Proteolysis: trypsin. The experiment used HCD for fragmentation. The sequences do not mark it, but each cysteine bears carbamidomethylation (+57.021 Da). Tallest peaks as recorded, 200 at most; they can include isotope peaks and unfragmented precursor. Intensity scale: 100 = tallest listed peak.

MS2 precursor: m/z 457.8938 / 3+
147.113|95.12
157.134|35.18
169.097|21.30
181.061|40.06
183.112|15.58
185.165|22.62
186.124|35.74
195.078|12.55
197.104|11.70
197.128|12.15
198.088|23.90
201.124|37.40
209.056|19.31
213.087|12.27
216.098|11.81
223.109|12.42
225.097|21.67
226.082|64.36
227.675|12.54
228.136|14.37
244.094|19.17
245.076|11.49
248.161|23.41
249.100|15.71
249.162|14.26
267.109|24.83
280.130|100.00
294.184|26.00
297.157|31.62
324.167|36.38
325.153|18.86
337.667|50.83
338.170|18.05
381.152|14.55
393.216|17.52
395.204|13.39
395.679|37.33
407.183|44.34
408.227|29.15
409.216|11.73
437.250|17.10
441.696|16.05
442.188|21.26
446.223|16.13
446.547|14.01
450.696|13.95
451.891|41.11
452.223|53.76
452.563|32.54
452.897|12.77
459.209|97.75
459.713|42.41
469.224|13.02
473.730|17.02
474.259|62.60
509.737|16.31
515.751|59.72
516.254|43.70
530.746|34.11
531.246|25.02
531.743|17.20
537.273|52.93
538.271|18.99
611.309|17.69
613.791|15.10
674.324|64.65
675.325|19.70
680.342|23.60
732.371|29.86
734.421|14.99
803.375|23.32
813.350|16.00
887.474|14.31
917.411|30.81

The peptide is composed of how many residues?
It contains 11 residues.

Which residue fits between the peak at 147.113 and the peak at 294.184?
Here the gap is 147.071, a match for phenylalanine (F) with its residue mass of 147.068.

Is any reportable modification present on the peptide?
Negative.

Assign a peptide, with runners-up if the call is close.
QNVLNEHENFK
Assignment confidence: 99%
Alternative assignments: -

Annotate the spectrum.
m/z 147.113: y1
m/z 674.324: y5
m/z 226.082: b2-NH3
m/z 515.751: y8 2+
m/z 452.223: precursor-NH3 3+
m/z 537.273: y4
m/z 337.667: y5 2+
m/z 516.254: y8 2+ isotope
m/z 451.891: precursor-H2O 3+
m/z 324.167: b3-H2O
m/z 530.746: b9-H2O 2+
m/z 917.411: y7
m/z 408.227: y3
m/z 294.184: y2
m/z 531.246: b9-H2O 2+ isotope
m/z 267.109: int EH
m/z 680.342: b6-H2O
m/z 803.375: y6
m/z 225.097: b2-H2O
m/z 675.325: y5 isotope
m/z 244.094: int NE
m/z 538.271: y4 isotope
m/z 325.153: b3-NH3
m/z 338.170: y5 2+ isotope
m/z 531.743: b9-H2O 2+ 2nd isotope
m/z 437.250: b4-H2O
m/z 473.730: b8-H2O 2+
m/z 249.100: int EH-H2O
m/z 613.791: y10-NH3 2+
m/z 381.152: int NEH
m/z 228.136: int LN
m/z 450.696: y7-NH3 2+
m/z 216.098: int NE-CO

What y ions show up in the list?
y1, y2, y3, y4, y5, y6, y7 and y8.

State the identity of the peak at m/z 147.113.
The ion at m/z 147.113 is y1, corresponding to the last residue (K), charge 1+.

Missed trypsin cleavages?
No, none.